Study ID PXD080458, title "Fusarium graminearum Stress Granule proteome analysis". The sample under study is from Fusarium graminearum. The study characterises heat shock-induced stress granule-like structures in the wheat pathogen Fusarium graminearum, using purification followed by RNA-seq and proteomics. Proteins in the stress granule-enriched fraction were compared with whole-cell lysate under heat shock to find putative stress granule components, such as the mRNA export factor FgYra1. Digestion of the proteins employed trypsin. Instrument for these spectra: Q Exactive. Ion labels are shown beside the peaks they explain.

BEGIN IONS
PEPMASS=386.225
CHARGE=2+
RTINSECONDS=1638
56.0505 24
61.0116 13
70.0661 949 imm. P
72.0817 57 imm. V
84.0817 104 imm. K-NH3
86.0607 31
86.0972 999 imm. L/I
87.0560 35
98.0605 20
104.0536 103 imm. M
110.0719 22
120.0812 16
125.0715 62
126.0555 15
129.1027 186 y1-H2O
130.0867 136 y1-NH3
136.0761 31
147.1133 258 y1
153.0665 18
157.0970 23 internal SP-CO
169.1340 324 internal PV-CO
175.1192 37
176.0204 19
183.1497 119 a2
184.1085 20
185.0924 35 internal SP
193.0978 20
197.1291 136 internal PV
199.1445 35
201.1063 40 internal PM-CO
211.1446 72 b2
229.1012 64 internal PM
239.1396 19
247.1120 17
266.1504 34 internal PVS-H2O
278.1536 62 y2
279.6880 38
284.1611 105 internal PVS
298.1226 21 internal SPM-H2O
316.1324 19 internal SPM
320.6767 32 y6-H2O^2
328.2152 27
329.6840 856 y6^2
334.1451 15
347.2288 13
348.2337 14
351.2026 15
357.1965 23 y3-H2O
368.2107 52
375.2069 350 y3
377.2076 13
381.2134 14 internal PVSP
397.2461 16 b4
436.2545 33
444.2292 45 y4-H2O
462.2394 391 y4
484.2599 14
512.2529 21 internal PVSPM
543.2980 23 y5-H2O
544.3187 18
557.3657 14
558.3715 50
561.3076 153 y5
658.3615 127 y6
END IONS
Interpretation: LPVSPMK (99%)
Modified residues: none
Monoisotopic mass: 770.4360 Da
Explained intensity: 88%
Backbone bonds with an ion: 6 of 6
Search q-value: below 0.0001
Organism: Gibberella zeae
Order not fixed by the main ion series: none